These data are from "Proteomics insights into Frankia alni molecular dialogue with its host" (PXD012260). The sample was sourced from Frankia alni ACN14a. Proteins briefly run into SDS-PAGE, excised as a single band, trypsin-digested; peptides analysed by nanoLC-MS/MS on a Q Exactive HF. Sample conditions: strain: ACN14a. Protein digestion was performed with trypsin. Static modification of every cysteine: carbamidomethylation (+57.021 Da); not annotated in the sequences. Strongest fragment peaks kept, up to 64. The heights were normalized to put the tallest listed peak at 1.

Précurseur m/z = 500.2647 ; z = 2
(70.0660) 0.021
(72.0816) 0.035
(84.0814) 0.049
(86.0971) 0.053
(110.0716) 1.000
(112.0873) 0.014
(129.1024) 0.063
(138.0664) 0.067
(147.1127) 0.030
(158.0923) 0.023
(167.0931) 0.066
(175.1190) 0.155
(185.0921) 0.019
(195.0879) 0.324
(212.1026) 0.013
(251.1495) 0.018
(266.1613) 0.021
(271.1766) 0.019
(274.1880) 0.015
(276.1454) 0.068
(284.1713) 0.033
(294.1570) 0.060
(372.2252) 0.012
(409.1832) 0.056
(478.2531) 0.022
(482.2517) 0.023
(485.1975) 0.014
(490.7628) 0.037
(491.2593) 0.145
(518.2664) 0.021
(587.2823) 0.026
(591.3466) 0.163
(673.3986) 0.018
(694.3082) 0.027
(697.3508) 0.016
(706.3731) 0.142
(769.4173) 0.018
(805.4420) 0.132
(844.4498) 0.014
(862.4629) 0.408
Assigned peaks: 72.0816 Imm-V, 86.0971 Imm-L/I, 110.0716 Imm-H, 112.0873 Imm-R-NH3, 158.0923 y1-NH3, 167.0931 a2, 175.1190 y1, 195.0879 b2, 266.1613 a3, 271.1766 y2-NH3, 276.1454 b3-H2O, 294.1570 b3, 372.2252 y3-NH3, 409.1832 b4, 491.2593 precursor-H2O++, 591.3466 y5, 706.3731 y6, 805.4420 y7, 844.4498 y8-H2O, 862.4629 y8
Peptide matches:
1. HGVDTTTIR, 99%
Modified residues: none
From protein: Adenosine kinase (adoK, Q0RFH7)
Position in protein: 91-99
Residues whose order the peaks leave open: T5-I8